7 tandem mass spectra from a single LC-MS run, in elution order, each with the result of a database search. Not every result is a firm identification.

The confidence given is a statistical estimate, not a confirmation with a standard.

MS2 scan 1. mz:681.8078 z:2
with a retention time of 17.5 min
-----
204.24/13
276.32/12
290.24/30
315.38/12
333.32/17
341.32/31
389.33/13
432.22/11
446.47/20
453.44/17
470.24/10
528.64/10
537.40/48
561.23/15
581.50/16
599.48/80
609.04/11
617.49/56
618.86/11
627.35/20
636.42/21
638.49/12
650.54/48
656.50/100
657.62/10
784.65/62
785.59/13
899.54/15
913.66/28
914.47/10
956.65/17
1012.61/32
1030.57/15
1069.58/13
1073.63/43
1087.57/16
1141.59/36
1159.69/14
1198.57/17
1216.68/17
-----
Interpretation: unknown

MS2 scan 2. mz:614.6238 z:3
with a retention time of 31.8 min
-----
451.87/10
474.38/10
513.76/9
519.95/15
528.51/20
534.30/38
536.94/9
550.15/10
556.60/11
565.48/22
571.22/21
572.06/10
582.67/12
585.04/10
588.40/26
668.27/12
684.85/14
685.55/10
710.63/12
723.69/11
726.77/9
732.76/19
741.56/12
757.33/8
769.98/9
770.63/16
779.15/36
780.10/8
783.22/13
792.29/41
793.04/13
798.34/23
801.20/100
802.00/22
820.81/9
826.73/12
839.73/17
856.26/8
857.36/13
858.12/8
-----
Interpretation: unknown

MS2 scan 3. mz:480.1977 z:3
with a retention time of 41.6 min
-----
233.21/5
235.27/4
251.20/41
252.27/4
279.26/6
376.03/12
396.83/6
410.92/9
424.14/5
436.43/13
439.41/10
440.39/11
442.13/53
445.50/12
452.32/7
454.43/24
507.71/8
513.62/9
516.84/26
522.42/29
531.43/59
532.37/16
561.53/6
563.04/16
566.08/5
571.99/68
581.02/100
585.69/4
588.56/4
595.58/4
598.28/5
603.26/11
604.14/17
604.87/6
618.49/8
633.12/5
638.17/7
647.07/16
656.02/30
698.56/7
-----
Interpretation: (+57.02)-KEESDEEETASK
Est. probability: 0.25
Other possibilities: KE(+57.02)ESDEEETASK - 0.20; KEESDEEE(+57.02)TASK - 0.15; KEE(+57.02)SDEEETASK - 0.10; another sequence or form - 0.30
Too few site-determining ions to place the modification firmly.
Labelled peaks for the first candidate:
531.43 b4
532.37 b4+i
647.07 b11^2
563.04 y10^2
603.26 b10^2

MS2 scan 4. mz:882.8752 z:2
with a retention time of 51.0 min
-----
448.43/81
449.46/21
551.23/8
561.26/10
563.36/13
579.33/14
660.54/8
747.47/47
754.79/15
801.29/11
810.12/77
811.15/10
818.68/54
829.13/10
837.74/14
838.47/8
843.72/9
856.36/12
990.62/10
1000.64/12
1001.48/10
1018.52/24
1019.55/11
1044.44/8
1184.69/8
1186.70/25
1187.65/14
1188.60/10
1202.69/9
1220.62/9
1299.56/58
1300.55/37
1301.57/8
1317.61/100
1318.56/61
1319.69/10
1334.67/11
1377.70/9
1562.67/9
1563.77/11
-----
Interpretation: not identified

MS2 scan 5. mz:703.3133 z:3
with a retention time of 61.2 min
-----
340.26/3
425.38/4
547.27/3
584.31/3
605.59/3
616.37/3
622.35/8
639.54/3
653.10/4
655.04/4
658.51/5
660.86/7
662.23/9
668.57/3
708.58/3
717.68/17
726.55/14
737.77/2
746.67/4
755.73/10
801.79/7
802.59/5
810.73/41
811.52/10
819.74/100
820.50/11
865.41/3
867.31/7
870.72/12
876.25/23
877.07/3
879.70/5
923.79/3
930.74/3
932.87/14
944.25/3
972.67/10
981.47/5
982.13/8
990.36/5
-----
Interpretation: EDLIWELLNQAQEHFGK, carrying a calcium ion in place of two protons (+37.947 Da) at an undetermined site
Est. probability: 0.90
Labelled peaks:
819.74 y13^2
810.73 b13^2
876.25 y14^2
717.68 y12-18^2 or y12-17^2
726.55 y12^2
932.87 y15^2
972.67 b16-18^2
662.23 y11^2

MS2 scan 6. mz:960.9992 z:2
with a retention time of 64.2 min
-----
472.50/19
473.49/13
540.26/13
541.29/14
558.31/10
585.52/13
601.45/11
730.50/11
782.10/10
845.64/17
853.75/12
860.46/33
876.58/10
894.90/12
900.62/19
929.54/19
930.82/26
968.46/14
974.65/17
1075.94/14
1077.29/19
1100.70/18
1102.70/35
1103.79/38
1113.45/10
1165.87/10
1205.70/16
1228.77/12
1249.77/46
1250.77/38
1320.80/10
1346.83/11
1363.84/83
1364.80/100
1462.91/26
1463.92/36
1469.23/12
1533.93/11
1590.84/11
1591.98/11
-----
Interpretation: NTDGAVNFQEFLILVIK
Est. probability: 0.99
Calculated monoisotopic mass: 1920.0357 Da | Residues whose order the peaks leave open: N1-T2, F11-L12, L14-K17
Labelled peaks:
1363.84 y11
1249.77 y10
1250.77 y10+i
1102.70 y9
1462.91 y12
929.54 b9-18
472.50 y4
974.65 y8
845.64 y7
541.29 b6-17
540.26 b6-18
585.52 y5
853.75 y15^2
1590.84 y14
1533.93 y13
1591.98 y14+i
1346.83 y11-17
558.31 b6

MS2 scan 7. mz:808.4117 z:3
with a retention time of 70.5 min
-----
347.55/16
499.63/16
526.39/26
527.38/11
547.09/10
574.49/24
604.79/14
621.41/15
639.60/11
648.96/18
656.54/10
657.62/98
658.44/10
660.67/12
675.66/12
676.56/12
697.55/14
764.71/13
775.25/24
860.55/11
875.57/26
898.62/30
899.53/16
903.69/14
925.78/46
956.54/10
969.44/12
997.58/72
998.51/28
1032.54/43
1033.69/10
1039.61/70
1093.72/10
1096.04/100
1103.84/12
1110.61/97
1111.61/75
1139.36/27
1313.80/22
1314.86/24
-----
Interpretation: (+57.02)-VPTADLEDVLPLAEDITNILSK
Est. probability: 0.25
Other possibilities: VPTADLE(+57.02)DVLPLAEDITNILSK - 0.05; another sequence or form - 0.70
Too few site-determining ions to place the modification firmly.
Labelled peaks for the first candidate:
1096.04 b20^2
657.62 y12^2
1110.61 b10
1111.61 b10+i
997.58 b9
925.78 b17^2
1032.54 y9
898.62 b8
998.51 b9+i
1139.36 b21^2
574.49 y5
1313.80 y12
347.55 y3
899.53 b8+i
604.79 b11^2
903.69 y8
1103.84 y10
675.66 y6
1033.69 y9+i

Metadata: Sample species: Homo sapiens. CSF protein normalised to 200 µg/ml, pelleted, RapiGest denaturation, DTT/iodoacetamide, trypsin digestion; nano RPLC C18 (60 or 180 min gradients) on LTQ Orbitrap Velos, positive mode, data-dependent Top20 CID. Recorded for this sample: material: cerebrospinal fluid; clinical group: pneumococcal meningitis; time: hospital admission, before antibiotics. Proteins were cut into peptides with trypsin. Fragmentation: CID. Expect fragment mass errors of up to 0.5 m/z.